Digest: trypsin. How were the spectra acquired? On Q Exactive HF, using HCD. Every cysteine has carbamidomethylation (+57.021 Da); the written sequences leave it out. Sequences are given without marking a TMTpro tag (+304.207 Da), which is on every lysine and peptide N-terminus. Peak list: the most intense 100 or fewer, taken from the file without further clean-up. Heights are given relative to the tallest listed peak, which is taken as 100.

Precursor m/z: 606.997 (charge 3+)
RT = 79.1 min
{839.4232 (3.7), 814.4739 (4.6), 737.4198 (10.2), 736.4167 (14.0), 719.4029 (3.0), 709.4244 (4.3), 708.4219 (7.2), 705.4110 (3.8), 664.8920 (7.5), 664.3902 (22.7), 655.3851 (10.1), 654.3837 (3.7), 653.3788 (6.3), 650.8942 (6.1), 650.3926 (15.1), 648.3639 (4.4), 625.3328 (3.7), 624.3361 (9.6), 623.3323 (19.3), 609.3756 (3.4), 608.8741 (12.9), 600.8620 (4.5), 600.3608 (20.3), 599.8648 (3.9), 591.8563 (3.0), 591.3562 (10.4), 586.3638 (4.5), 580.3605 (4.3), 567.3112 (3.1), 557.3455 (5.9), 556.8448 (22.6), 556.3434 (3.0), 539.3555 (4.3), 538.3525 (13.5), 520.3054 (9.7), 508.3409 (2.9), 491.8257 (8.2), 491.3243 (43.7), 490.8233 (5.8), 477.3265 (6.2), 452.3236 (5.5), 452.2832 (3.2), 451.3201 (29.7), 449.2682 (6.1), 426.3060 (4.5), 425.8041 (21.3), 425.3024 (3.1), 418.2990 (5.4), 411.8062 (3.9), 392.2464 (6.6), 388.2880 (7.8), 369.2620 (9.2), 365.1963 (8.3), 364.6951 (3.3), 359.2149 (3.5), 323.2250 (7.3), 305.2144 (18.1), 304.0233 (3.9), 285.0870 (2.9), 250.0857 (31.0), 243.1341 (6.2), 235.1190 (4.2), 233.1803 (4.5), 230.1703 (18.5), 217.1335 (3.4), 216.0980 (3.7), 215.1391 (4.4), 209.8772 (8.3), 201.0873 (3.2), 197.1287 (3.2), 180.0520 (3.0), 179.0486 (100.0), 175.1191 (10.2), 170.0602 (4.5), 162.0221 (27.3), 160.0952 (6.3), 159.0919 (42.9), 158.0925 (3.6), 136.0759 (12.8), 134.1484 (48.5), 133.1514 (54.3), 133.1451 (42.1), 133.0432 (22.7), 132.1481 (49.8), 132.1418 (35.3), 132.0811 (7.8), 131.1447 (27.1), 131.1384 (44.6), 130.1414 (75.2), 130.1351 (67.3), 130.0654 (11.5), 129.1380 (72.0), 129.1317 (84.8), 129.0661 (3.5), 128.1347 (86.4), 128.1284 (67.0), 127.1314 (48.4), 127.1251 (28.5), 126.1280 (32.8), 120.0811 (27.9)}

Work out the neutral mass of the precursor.
1817.969 Da, obtained as 3 × (m/z − 1.00728).

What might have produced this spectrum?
{"KLMMSQLEAC": 0.99}

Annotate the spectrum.
126.13 reporter ion; 127.13 reporter ion; 127.13 reporter ion; 128.13 reporter ion; 128.13 reporter ion; 129.13 reporter ion; 129.14 reporter ion; 130.14 reporter ion; 130.14 reporter ion; 131.14 reporter ion; 131.14 reporter ion; 132.14 reporter ion; 132.15 reporter ion; 133.04 imm. C(cam); 133.15 reporter ion; 133.15 reporter ion; 134.15 reporter ion; 179.05 y1; 180.05 y1 isotope; 250.09 y2; 305.21 tag ion; 369.26 b1²⁺; 425.80 b2²⁺; 426.31 b2²⁺ isotope; 491.32 b3²⁺; 491.83 b3²⁺ isotope; 556.84 b4²⁺; 557.35 b4²⁺ isotope; 591.36 b5-H2O²⁺; 591.86 b5-H2O²⁺ isotope; 600.36 b5²⁺; 600.86 b5²⁺ isotope; 655.39 b6-H2O²⁺; 664.39 b6²⁺; 664.89 b6²⁺ isotope